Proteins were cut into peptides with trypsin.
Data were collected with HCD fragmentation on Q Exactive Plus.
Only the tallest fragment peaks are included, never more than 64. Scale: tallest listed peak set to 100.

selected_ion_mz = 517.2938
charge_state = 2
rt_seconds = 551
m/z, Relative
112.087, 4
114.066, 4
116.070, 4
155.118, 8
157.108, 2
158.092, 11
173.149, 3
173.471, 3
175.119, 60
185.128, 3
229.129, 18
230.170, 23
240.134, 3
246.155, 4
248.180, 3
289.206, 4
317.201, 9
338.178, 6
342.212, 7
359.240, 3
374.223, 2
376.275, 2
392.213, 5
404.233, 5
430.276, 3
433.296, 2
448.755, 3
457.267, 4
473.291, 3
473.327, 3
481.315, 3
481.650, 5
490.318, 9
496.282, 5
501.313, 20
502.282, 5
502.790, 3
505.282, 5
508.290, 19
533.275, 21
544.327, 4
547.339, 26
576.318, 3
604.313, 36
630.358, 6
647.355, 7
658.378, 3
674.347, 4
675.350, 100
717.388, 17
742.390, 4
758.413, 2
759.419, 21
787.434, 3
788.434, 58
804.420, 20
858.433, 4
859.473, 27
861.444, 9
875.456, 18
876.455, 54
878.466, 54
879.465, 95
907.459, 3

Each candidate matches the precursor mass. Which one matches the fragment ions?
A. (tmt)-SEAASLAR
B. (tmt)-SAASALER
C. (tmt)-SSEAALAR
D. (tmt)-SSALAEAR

C - (tmt)-SSEAALAR.

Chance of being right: 99%
Fragment annotation:
112.087,imm R-NH3
157.108,y1-H2O+
158.092,y1-NH3+
175.119,y1+
185.128,internal AL
229.129,y2-NH3+
230.170,whole tag
246.155,y2+
289.206,a1+
317.201,b1+
342.212,y3-NH3+
359.240,y3+
404.233,b2+
430.276,y4+
501.313,y5+
505.282,a3+
508.290,prec-H2O++
533.275,b3+
576.318,a4+
604.313,b4+
630.358,y6+
647.355,a5+
675.350,b5+
717.388,y7+
788.434,b6+
859.473,b7+